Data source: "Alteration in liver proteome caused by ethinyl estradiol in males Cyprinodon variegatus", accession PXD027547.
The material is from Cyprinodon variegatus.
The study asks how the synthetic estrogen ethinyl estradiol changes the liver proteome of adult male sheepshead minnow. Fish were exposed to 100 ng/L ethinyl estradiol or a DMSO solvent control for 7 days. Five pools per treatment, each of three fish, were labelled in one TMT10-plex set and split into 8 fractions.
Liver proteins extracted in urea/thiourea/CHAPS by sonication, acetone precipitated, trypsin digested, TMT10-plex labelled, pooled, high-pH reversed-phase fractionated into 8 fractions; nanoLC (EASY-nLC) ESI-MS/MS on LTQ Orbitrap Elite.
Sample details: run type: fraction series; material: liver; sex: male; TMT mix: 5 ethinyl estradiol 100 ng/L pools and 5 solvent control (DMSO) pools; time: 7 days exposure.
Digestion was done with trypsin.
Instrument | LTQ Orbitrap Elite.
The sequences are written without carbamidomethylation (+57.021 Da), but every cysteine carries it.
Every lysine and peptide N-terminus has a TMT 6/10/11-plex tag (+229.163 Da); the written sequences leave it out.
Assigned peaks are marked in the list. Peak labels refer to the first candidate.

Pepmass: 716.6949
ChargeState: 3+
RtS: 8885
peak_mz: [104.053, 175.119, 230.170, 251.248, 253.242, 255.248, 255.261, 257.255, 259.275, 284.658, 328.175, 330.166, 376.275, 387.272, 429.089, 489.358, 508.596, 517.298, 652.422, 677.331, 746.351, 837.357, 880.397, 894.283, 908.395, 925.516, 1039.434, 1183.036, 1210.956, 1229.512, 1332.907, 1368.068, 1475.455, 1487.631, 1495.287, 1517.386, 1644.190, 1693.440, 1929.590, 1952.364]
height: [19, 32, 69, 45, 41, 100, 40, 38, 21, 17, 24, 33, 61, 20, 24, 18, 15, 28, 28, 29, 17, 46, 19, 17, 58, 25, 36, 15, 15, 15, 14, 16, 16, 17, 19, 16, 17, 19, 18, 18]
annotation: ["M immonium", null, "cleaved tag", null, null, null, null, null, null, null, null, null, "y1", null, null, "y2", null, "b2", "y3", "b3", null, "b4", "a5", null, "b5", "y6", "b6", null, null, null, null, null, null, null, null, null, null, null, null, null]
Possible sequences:
1. WTCCAMLAGSEYLK, very strong
Modified residues: only the fixed ones
Monoisotopic mass: 2147.0619 Da
Precursor mass error: +0.4 ppm
Matched intensity: 38%
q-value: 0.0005
Protein: Eukaryotic translation initiation factor 3 subunit D (EIF3D, A0A3Q2C8L4)
Species: Cyprinodon variegatus
Residues whose order the peaks leave open: W1-T2, L7-A8, G9-E11